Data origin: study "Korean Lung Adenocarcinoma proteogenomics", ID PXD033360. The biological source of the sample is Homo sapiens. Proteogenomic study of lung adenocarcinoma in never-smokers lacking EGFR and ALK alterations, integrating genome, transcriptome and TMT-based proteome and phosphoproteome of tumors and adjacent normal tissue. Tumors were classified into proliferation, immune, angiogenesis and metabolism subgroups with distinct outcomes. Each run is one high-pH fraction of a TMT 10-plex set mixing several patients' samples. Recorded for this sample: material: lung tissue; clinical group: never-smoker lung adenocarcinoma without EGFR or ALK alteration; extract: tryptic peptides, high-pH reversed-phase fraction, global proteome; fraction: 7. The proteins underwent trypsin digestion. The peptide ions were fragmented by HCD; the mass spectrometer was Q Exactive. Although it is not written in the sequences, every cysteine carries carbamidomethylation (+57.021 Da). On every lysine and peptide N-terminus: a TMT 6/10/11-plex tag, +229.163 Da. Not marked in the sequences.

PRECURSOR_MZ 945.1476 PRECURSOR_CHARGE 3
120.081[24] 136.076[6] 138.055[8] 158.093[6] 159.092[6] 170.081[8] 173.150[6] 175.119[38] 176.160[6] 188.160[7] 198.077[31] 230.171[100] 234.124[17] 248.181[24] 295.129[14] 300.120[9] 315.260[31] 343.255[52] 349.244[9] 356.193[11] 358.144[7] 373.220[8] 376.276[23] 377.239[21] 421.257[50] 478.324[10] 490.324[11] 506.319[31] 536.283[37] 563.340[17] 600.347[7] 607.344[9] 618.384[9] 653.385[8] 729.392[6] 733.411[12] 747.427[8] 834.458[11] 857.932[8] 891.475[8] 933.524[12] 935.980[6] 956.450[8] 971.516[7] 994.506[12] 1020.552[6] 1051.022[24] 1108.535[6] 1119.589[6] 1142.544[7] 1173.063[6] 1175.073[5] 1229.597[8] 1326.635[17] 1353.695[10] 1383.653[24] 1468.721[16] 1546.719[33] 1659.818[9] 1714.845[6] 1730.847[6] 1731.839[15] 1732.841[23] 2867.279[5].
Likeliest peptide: FLQDGTVEGCLEQRLEENLPTR (high)
Chemical formula: C118[13C]4H198N33[15N]O41S; Share of listed intensity explained: 33%; Bond coverage: 11 of 21; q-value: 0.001; Species: Homo sapiens; Measured neutral mass: 2832.421 Da; Order not fixed by the main ion series: G5-T6, V7-E8, G9-R14, L15-E16, N18-L19, P20-T21
Assigned peaks: {"120.081": "imm. F", "158.093": "y1-NH3", "175.119": "y1", "230.171": "tag ion", "349.244": "a1", "356.193": "y3-NH3", "373.220": "y3", "377.239": "b1", "490.324": "b2", "600.347": "y5", "618.384": "b3", "729.392": "y6", "733.411": "b4", "857.932": "y14^2+", "891.475": "b6", "971.516": "y8", "1051.022": "y18^2+", "1108.535": "y19^2+", "1119.589": "b8", "1714.845": "y14"}